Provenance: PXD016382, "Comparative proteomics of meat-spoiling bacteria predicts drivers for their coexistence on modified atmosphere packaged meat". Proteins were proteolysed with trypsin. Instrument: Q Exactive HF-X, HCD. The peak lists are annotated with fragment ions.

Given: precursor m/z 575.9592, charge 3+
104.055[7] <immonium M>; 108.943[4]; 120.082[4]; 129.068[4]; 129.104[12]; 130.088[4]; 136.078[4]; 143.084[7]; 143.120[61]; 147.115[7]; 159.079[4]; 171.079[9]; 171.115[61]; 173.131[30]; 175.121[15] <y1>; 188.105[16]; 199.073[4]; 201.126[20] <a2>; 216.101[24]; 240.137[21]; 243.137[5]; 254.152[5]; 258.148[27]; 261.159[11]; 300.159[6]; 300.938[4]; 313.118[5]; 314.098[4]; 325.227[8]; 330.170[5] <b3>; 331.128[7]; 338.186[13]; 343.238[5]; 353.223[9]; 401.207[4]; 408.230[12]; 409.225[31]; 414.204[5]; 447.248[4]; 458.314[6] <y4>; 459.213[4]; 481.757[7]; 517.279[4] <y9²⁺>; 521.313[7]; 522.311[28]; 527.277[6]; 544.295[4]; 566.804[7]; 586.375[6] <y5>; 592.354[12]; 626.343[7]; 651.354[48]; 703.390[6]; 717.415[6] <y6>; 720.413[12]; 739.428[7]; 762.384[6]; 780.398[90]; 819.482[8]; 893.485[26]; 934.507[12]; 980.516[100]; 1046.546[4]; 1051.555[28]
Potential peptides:
#1 IDTHPENMAMQAVIR: 0.90
Precursor error: +12.7 ppm
Explained intensity: 7%
Bond coverage: 6 of 14
Protein match: GNAT family N-acetyltransferase (KII88_07515, A0AB35G138)
Protein positions: 127-141
Taxon: Leuconostoc gelidum
Precursor neutral mass: 1724.856 Da
Residues the ladder does not order: I1-T3, H4-E6, N7-A9, A12-I14
Likely interfering peptide: NTDVQALFNK (2+, m/z 575.30): y1 147.115, b2 216.101, y2 261.159, b3 331.128, y3 408.230, y4 521.313, y5 592.354, y6 720.413, y7 819.482, y8 934.507